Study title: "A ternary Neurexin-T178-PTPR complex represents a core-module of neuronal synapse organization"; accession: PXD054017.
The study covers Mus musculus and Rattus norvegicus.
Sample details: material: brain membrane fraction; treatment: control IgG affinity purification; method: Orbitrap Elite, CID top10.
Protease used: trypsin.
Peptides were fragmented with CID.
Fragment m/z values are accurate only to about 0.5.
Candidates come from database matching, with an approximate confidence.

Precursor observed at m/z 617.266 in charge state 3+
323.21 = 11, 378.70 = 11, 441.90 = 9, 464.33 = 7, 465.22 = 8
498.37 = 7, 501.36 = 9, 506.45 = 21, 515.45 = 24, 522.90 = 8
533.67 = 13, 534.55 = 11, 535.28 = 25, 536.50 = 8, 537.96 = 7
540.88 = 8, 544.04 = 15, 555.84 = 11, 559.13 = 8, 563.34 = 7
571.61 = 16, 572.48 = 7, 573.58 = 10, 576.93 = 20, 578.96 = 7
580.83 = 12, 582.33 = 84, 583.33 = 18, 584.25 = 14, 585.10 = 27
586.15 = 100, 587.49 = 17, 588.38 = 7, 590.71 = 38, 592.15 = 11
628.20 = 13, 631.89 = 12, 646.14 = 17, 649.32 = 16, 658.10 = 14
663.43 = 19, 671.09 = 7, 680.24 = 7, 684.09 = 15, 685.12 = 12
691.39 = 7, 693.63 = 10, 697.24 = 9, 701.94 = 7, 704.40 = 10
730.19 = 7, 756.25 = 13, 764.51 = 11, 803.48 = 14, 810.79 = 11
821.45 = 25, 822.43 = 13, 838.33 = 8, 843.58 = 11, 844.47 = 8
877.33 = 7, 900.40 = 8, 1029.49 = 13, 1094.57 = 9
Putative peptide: PDDHYQSGEGTQATTDK
Confidence in the match: 99%
Mods: none
Molecular formula: C75H112N22O33
Calculated mass: 1848.7762 Da
Bond coverage: 9 of 16
Order not shown by the fragments: P1-H4, S7-G8, T14-K17
Ions assigned:
ion	m/z
b6^2	378.70
b8-H2O^2	441.90
y4	464.33
b4	465.22
b9-H2O^2	506.45
b9^2	515.45
y5	535.28
b10^2	544.04
b5	628.20
y6	663.43
y13^2 or b13^2	693.63
b6	756.25
y7	764.51
y8	821.45
y8 M+1	822.43
b16-H2O^2 or b7	843.58
b8	900.40
b9	1029.49
y11	1094.57